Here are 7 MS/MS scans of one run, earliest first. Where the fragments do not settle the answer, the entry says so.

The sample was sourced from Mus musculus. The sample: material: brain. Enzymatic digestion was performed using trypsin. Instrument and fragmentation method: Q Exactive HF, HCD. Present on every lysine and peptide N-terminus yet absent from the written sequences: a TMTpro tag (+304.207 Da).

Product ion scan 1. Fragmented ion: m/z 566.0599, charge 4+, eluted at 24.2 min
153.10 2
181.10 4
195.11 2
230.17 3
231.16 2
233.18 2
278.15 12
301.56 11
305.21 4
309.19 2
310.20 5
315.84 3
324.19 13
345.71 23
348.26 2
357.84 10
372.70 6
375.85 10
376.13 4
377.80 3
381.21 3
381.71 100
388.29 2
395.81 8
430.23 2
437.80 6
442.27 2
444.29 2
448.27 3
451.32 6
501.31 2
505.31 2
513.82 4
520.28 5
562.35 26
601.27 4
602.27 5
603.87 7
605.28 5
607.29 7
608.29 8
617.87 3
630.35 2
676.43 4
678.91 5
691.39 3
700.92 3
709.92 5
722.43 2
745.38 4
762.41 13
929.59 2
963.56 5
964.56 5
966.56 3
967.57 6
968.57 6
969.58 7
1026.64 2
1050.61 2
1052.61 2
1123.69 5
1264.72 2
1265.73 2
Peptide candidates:
1. RGEDPPT(ph)PPPRPQK as its M+1 isotope	0.99
Modifications: phosphorylation on T7 | Molecular formula: C84[13C]14H161N24[15N]4O30P | Organism: Mus musculus | Stretches of unproven order: G2-E3, P6-T7, P10-R11, P12-Q13
Identified fragments: 195.11 is internal PP; 231.16 is b1++; 305.21 is whole tag; 324.19 is b3++; 372.70 is b4-H2O++; 376.13 is internal PPT(ph); 381.71 is b4++; 430.23 is b5++; 448.27 is internal PPPR; 451.32 is y1; 501.31 is b2-NH3; 505.31 is y6-NH3++; 513.82 is y6++; 520.28 is b7-H3PO4++; 562.35 is y7++; 603.87 is y8-H3PO4++; 630.35 is b3-NH3; 676.43 is y3; 700.92 is y10-H3PO4++; 745.38 is b4-NH3; 762.41 is b4; 929.59 is y5; 1026.64 is y6; 1123.69 is y7

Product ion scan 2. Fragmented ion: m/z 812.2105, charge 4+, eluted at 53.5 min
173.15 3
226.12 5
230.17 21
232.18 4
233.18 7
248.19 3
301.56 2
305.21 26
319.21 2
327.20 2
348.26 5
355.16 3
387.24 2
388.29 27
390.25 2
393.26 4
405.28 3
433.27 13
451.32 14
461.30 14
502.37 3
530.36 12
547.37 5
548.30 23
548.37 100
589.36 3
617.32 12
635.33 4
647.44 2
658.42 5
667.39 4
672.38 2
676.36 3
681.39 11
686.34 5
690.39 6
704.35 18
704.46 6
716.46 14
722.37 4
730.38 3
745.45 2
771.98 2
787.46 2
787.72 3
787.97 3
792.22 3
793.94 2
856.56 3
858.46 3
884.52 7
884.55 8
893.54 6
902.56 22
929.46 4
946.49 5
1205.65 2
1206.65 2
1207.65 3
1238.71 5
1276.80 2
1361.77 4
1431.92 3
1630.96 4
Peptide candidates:
1. QDSS(ph)PQKPQEPKPTGVPK as its M+1 isotope	0.95
Modifications: phosphorylation on S4 | Molecular formula: C116[13C]28H239N28[15N]8O44P | Stretches of unproven order: S4-K7, P8-E10, P11-K12, P13-T14
Identified fragments: 226.12 is internal PQ; 305.21 is whole tag; 355.16 is internal PQE; 405.28 is a1; 433.27 is b1; 451.32 is y1; 530.36 is y2-H2O; 548.30 is b2; 548.37 is y2; 617.32 is b3-H2O; 635.33 is b3; 647.44 is y3; 658.42 is internal PQK; 681.39 is b7-H3PO4++; 704.35 is b4-H3PO4; 704.46 is y4; 716.46 is y8++; 730.38 is b7++; 771.98 is y9-H2O++; 787.46 is prec-H3PO4++++; 787.72 is prec-H3PO4++++ iso1; 787.97 is prec-H3PO4++++ iso2; 793.94 is b9-H3PO4++; 858.46 is b10-H3PO4++; 884.52 is internal PQEPK; 884.55 is y6-H2O; 893.54 is y11++; 902.56 is y6; 929.46 is b6-H3PO4; 1361.77 is b7-H3PO4; 1431.92 is y8

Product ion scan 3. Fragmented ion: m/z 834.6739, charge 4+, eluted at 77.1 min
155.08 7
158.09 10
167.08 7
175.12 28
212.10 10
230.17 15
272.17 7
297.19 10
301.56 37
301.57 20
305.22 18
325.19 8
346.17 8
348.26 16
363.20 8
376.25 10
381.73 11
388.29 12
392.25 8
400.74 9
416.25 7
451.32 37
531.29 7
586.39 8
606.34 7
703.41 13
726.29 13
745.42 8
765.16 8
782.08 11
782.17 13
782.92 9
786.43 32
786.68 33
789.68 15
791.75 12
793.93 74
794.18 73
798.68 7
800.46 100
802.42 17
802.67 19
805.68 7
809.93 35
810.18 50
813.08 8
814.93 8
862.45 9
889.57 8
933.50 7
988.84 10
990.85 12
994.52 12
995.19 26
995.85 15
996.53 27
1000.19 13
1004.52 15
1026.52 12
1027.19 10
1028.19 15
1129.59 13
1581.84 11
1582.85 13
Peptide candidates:
1. ATERPM(ox)AQHSS(ph)RPELLEAEPGGLLTSR as its M+2 isotope	0.45
2. ATERPM(ox)AQHS(ph)SRPELLEAEPGGLLTSR as its M+2 isotope	0.45
Organism: Mus musculus
Identified fragments under the best match: 158.09 is y1-NH3; 175.12 is y1; 212.10 is internal PGG; 305.22 is whole tag; 325.19 is internal PGGL; 346.17 is y3-NH3; 348.26 is a1; 363.20 is y3; 376.25 is b1; 381.73 is b4++; 400.74 is y8++; 606.34 is b3; 703.41 is y7; 745.42 is b4-NH3; 782.92 is y15-NH3++; 800.46 is y8; 1129.59 is y11; 1581.84 is y15; 1582.85 is y15 iso1

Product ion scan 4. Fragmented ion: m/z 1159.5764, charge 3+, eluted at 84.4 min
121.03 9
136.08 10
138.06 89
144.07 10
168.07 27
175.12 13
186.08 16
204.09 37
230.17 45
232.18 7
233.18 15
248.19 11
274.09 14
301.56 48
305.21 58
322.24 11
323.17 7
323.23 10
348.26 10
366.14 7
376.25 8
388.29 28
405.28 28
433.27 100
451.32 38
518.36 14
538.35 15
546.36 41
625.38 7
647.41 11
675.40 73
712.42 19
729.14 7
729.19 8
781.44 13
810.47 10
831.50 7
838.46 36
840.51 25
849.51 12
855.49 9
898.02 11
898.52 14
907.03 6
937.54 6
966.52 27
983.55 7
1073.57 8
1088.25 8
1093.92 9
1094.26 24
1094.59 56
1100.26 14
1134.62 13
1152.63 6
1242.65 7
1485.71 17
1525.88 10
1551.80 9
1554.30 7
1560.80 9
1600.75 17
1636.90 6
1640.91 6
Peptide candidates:
1. QLEYQQFEDDKLS(ph)QRS(ph)SSSK as its M+1 isotope	0.95
Modifications: phosphorylation on S13 and phosphorylation on S16 | Molecular formula: C125[13C]21H236N32[15N]6O54P2 | Stretches of unproven order: F7-D9, K11-L12, S13-S16
Identified fragments: 136.08 is Imm-Y; 305.21 is whole tag; 405.28 is a1; 433.27 is b1; 451.32 is y1; 518.36 is a2; 538.35 is y2; 546.36 is b2; 625.38 is y3; 647.41 is a3; 675.40 is b3; 712.42 is y4; 781.44 is y5-H3PO4; 810.47 is a4; 838.46 is b4; 937.54 is y6-H3PO4; 966.52 is b5; 1073.57 is b12++; 1094.59 is b6; 1485.71 is b9; 1600.75 is b10

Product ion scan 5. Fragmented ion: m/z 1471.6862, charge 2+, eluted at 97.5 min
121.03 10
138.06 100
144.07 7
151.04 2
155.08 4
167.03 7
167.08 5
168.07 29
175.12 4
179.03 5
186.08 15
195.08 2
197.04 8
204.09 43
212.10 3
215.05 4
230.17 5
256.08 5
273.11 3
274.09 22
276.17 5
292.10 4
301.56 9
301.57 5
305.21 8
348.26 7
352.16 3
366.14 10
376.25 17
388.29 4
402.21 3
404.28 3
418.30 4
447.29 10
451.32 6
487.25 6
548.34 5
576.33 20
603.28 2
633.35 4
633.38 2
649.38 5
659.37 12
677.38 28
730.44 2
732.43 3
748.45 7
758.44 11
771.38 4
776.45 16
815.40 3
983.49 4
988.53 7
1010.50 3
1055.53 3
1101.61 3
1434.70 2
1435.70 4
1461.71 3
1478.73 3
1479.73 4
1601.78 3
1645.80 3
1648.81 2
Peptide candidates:
1. AAETVPDLPS(ph)PPTEAPAPASNTS(ph)TR as its M+1 isotope	0.50
2. AAETVPDLPS(ph)PPTEAPAPAS(ph)NTSTR as its M+1 isotope	0.25
3. AAETVPDLPS(ph)PPTEAPAPASNT(ph)STR as its M+1 isotope	0.20
Organism: Mus musculus
Identified fragments under the best match: 175.12 is y1; 276.17 is y2; 305.21 is whole tag; 348.26 is a1; 376.25 is b1; 447.29 is b2; 548.34 is a3; 576.33 is b3; 649.38 is a4; 659.37 is b4-H2O; 677.38 is b4; 748.45 is a5; 758.44 is b5-H2O; 776.45 is b5; 815.40 is y8-H3PO4; 983.49 is y10-H3PO4; 988.53 is b7; 1101.61 is b8; 1478.73 is y15-H3PO4; 1479.73 is y15-H3PO4 iso1

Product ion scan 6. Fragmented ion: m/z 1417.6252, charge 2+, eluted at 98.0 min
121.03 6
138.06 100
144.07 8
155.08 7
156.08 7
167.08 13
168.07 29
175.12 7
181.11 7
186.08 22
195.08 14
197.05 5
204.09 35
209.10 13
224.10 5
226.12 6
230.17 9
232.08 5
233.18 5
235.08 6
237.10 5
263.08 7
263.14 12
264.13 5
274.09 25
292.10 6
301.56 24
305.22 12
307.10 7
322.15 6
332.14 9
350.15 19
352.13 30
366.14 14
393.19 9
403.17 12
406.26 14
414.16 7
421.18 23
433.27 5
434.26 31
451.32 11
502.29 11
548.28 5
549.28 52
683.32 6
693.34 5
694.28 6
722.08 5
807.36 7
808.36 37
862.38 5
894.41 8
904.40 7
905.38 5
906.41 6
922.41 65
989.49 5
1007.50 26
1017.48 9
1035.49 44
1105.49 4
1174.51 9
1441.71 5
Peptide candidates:
1. EN(deam)GSDNLPPSPGSGDQT(ph)LPDHAPF	0.65
Identified fragments: 263.14 is y2; 305.22 is whole tag; 350.15 is internal PDH; 406.26 is a1; 414.16 is internal PGSGD; 421.18 is internal PDHA; 434.26 is b1; 549.28 is b2; 683.32 is y6; 693.34 is b4; 808.36 is b5; 894.41 is a6; 904.40 is b6-H2O; 905.38 is b6-NH3; 922.41 is b6; 1007.50 is y9-H3PO4; 1017.48 is b7-H2O; 1035.49 is b7

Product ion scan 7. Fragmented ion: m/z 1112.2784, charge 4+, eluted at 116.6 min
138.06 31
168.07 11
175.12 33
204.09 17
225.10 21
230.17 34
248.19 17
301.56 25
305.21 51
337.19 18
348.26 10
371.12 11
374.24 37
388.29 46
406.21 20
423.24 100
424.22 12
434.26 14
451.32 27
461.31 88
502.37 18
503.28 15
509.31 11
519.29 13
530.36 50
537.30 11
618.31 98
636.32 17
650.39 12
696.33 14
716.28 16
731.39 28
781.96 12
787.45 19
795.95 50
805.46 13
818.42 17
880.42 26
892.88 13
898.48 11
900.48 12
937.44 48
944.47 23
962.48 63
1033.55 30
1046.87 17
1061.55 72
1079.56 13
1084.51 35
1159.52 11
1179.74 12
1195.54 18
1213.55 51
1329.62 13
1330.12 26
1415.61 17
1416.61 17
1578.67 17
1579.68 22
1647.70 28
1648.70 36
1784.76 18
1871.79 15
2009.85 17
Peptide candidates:
1. S(ph)EDLSSGVPKPPAASILHSHS(ph)YSDEFGPSGTDFTR as its M+2 isotope	0.99
Modifications: phosphorylation on S1 and phosphorylation on S21 | Molecular formula: C176[13C]14H291N45[15N]4O69P2 | Organism: Mus musculus | Stretches of unproven order: S1-D3, L4-V8, P9-H20, S23-D24, P28-S29, G30-D32, F33-T34
Identified fragments: 175.12 is y1; 225.10 is internal HS; 305.21 is whole tag; 337.19 is internal PPAA; 406.21 is y3-NH3; 423.24 is y3; 424.22 is internal PPAAS; 502.37 is internal PK-CO; 503.28 is b2-H3PO4; 530.36 is internal PK; 537.30 is internal PPAASI; 618.31 is b3-H3PO4; 696.33 is y6; 716.28 is b3; 731.39 is b4-H3PO4; 795.95 is b10-H3PO4++; 818.42 is b5-H3PO4; 880.42 is y8; 892.88 is y16-H3PO4++; 900.48 is b20+++; 937.44 is y9; 962.48 is b7-H3PO4; 1061.55 is b8-H3PO4; 1084.51 is y10; 1159.52 is b8; 1195.54 is y11-H2O; 1213.55 is y11; 1329.62 is y25-H3PO4++; 1330.12 is y25-H3PO4++ iso1; 1415.61 is y13; 1416.61 is y13 iso1; 1578.67 is y14; 1579.68 is y14 iso1; 1647.70 is y15-H3PO4; 1648.70 is y15-H3PO4 iso1; 1784.76 is y16-H3PO4; 1871.79 is y17-H3PO4